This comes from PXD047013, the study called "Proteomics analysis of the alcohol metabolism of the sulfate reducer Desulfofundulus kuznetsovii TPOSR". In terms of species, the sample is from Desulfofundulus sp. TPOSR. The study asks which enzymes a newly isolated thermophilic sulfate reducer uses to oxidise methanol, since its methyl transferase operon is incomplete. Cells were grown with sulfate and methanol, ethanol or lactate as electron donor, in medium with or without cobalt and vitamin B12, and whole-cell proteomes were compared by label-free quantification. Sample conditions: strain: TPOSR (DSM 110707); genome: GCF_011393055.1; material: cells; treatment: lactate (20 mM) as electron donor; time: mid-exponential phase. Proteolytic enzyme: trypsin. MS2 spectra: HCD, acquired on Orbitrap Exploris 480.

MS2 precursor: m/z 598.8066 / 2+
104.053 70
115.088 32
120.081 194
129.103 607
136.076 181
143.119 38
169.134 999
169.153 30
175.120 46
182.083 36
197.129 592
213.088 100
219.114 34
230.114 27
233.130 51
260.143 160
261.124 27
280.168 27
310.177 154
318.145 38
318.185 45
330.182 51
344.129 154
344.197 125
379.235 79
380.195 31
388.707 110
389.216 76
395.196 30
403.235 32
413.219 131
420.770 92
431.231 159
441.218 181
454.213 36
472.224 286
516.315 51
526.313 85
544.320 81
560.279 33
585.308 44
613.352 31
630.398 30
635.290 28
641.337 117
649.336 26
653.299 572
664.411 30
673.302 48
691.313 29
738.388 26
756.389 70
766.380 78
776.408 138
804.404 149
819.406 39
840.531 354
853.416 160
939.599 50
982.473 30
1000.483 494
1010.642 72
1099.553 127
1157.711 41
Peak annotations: 104.053 is imm(M) | 120.081 is imm(F) | 136.076 is imm(Y) | 169.134 is a2 | 182.083 is y1 | 197.129 is b2 | 213.088 is int(PD) | 260.143 is int(MK) | 310.177 is y2 | 318.145 is y5-18(2+) | 344.129 is int(PDM) | 344.197 is b3 | 403.235 is a4 | 413.219 is b4-18 | 431.231 is b4 | 441.218 is y3 | 472.224 is int(PDMK) | 544.320 is b5 | 635.290 is y5-18 | 653.299 is y5 | 738.388 is b7-18 | 756.389 is b7 | 766.380 is y6 | 853.416 is y7 | 982.473 is y8-18 | 1000.483 is y8 | 1099.553 is y9
ID: PVFSLPDMKY (99%)
Formula: C57H85N11O15S
Intensity explained: 65%
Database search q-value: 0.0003